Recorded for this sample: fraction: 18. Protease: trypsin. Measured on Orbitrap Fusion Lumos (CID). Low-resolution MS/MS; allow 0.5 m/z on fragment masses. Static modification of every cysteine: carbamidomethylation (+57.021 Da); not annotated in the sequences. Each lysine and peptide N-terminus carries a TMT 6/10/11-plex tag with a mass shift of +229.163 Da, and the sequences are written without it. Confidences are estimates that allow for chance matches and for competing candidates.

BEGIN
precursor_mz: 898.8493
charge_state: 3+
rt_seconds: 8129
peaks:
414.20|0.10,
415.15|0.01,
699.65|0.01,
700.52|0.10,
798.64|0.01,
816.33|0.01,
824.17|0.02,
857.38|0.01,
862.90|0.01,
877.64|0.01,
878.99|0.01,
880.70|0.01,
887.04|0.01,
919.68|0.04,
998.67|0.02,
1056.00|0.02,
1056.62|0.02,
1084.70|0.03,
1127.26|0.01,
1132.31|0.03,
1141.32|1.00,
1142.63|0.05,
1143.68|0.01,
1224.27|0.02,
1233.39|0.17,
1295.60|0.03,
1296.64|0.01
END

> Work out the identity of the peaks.
y4 at 414.20; y13 at 1295.60; b9^2 at 700.52; b13^2 at 919.68; b15^2 +SA at 998.67; b16^2 +D at 1056.00; b17^2 +G at 1084.70; b18^2 +L at 1141.32; b20^2 +PS at 1233.39; b18-H2O^2 at 1132.31; b20-H2O^2 at 1224.27; y4+i at 415.15; y13+i at 1296.64

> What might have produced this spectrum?
VLGDTLLTKPVEISADGLPSPN - 99%